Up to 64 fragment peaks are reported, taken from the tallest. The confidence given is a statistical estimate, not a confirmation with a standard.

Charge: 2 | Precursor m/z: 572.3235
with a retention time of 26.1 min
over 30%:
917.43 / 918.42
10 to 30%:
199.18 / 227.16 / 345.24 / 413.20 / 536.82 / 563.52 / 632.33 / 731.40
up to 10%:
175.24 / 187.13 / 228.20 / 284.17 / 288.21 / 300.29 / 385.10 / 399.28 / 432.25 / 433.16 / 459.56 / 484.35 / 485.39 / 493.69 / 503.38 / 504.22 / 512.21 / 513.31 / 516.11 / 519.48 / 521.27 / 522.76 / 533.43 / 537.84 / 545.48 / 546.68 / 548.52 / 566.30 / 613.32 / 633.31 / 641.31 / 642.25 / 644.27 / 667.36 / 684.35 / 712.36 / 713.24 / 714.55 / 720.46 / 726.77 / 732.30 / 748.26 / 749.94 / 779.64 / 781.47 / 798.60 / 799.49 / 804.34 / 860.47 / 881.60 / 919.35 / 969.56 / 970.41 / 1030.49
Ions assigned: y9 at 917.43, y9 iso1 at 918.42, y6 at 632.33, y7 at 731.40, b2 at 227.16, parent-H2O++ at 563.52, a2 at 199.18, y3 at 345.24, b4 at 413.20, b5 at 512.21, y5 at 503.38, y10++ at 516.11, y7 iso1 at 732.30, b6 at 641.31, y4 at 432.25, y6 iso1 at 633.31, b7 at 712.36, y8 at 860.47, b8 at 799.49, b10 at 969.56, a5 at 484.35, b5 iso1 at 513.31, y5 iso1 at 504.22, y2 at 288.21, y10 at 1030.49, b8-H2O at 781.47, b10 iso1 at 970.41, y4 iso1 at 433.16, b6 iso1 at 642.25, b7 iso1 at 713.24
Proposed peptides:
* IIGEVEASGIR 0.99
Modifications: none
Formula: C49H86N14O17
Bonds covered: 10 of 10
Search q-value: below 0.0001
Observed mass: 1142.632 Da

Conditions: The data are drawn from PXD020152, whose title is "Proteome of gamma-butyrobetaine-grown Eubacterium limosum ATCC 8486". Organism of origin: Eubacterium limosum. Cells lysed (RIPA, urea/thiourea), TCA precipitated, reduced, alkylated, trypsin digested; online 2D LC (high-pH C18 in 8 fractions, then low-pH C18) on Orbitrap Fusion, data-dependent MS/MS. Protein cleavage by trypsin. Measured on Orbitrap Fusion. MS2 resolution: low (0.5 m/z tolerance).